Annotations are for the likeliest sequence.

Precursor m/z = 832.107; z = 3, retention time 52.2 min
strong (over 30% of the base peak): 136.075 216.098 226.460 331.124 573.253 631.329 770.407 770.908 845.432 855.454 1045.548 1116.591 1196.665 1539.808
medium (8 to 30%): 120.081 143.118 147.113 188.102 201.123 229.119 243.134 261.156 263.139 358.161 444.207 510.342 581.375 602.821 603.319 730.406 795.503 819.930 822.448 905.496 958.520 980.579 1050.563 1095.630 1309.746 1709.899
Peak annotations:
730.406  y6
845.432  y7
958.520  y8
1045.548  y9
1116.591  y10
822.448  b8
1050.563  b10
358.161  internal LDE
Putative IDs:
* IPALQNNALDATGVASLDELEIAR: 0.90
Modified residues: none; Molecular formula: C107H180N30O38; Bonds covered: 7 of 23; Precursor neutral mass: 2493.299 Da; Order not fixed by the main ion series: I1-A8, L9-D10, A11-V14, E19-R24
Probable co-eluting peptide: NTDIEIVAVNDLTDNATLAHLLK (3+), giving y1 147.113, b2 216.098, b3 331.124, b4 444.207, y4 510.342, b5 573.253, y5 581.375, y7 795.503, y11 1196.665, y12 1309.746

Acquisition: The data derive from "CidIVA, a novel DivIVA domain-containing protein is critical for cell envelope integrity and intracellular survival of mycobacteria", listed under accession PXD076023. Sample details: organism: Mycobacterium smegmatis; material: cell lysate immunoprecipitate; treatment: anti-FLAG pull-down; time: 12 h growth. Enzymatic digestion was performed using trypsin. Fragmentation was carried out by HCD, with orbitrap as the instrument.